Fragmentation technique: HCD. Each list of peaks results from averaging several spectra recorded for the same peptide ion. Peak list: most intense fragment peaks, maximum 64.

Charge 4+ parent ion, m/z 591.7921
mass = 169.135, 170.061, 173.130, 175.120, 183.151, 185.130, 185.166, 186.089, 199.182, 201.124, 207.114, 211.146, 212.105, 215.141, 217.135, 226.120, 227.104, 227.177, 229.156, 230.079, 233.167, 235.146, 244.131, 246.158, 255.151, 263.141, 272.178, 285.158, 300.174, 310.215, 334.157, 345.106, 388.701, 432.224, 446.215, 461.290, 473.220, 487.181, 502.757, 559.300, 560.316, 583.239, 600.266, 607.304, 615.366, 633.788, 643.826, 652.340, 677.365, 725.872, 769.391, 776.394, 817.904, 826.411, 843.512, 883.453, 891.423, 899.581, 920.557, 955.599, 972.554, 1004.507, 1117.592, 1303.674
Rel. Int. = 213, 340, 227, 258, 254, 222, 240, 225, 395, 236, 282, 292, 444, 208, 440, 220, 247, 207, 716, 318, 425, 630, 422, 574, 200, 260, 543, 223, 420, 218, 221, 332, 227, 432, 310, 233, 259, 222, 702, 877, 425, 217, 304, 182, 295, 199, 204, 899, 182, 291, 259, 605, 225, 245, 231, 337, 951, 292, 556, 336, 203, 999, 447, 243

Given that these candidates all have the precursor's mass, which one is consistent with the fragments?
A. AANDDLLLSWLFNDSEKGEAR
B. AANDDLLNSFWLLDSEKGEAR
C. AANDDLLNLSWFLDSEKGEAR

B, sequence AANDDLLNSFWLLDSEKGEAR. Matched b and y ions stand at 11 for A, 19 for B and 14 for C.

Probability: 99%
Ion assignments: y1 175.120 | y2 246.158 | y4 432.224 | y5 560.316 | y7 776.394 | y7++ 388.701 | y8 891.423 | y8++ 446.215 | y9 1004.507 | y9++ 502.757 | y10 1117.592 | y10++ 559.300 | y11 1303.674 | y11++ 652.340 | y12++ 725.872 | y13++ 769.391 | y14++ 826.411 | b5 487.181 | b6 600.266 | y11-NH3++ 643.826 | y14-NH3++ 817.904 | b6-NH3 583.239 | internal-AN 186.089 | internal-LL-CO 199.182 | internal-LL 227.177 | internal-ND 230.079 | internal-WL-CO 272.178 | internal-WL 300.174 | internal-FW 334.157 | internal-NDD 345.106